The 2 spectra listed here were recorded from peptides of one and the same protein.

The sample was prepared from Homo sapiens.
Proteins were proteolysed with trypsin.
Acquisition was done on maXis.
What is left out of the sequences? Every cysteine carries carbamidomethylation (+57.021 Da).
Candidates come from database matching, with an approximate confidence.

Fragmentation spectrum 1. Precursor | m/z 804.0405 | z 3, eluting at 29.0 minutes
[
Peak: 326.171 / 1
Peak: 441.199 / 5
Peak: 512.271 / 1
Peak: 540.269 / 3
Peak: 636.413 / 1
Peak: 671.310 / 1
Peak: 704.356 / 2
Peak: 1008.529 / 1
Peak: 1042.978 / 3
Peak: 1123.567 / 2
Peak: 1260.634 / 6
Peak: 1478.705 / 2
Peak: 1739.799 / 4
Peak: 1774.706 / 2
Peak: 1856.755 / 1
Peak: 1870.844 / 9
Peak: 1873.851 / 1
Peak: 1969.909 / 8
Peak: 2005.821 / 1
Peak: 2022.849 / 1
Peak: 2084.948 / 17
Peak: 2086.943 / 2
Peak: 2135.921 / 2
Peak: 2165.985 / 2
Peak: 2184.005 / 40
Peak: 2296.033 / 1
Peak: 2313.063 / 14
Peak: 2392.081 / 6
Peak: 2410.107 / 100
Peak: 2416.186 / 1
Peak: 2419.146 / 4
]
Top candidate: PEVDVMCTAFHDNEETFLKK
Conf.: firm, 99%
Peak identities: 636.413 (y(5)), 1008.529 (y(8) +NEE), 1123.567 (y(9) +D), 1260.634 (y(10) +H), 704.356 (y(11)^2 +F), 1478.705 (y(12) +A), 1739.799 (y(14) +CT), 1870.844 (y(15) +M), 1969.909 (y(16) +V), 2084.948 (y(17) +D), 1042.978 (y(17)^2), 2184.005 (y(18) +V), 2313.063 (y(19) +E), 326.171 (b(3) +PEV), 441.199 (b(4) +D), 540.269 (b(5) +V), 671.310 (b(6) +M), 1774.706 (b(15)), 2022.849 (b(17) +TF), 2135.921 (b(18) +L), 2165.985 (y(18)-H2O), 2296.033 (y(19)-NH3), 2005.821 (b(17)-NH3), 512.271 (a(5)), 2410.107 (precursor)

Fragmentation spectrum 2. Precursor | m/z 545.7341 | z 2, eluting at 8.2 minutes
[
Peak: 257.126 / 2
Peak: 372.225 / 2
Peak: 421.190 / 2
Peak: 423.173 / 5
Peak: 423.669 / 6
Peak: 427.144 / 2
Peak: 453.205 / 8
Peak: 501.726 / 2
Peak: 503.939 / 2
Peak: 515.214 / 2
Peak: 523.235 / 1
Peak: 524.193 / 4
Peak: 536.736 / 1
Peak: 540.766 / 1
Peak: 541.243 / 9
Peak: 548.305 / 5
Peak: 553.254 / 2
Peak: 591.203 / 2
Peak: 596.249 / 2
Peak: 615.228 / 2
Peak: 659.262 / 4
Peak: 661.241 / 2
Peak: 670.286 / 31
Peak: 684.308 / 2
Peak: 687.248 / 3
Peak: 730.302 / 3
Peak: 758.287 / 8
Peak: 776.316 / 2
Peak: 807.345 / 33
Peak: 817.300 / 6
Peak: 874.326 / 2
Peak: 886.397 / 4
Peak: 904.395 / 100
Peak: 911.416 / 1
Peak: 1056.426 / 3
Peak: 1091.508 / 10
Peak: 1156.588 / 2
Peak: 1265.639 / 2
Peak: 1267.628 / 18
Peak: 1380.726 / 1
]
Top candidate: ADPHECYAK
Conf.: firm, 99%
Peak identities: 541.243 (y(4)), 670.286 (y(5) +E), 807.345 (y(6) +H), 904.395 (y(7) +P), 523.235 (y(4)-H2O), 524.193 (int. PHEC), 758.287 (int. PHECYA)

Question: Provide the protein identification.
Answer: Albumin (ALB, P02768).

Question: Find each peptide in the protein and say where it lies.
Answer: PEVDVMCTAFHDNEETFLKK (142-161), ADPHECYAK (388-396).

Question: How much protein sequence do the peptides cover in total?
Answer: covered=29; length=609 residues; coverage=5%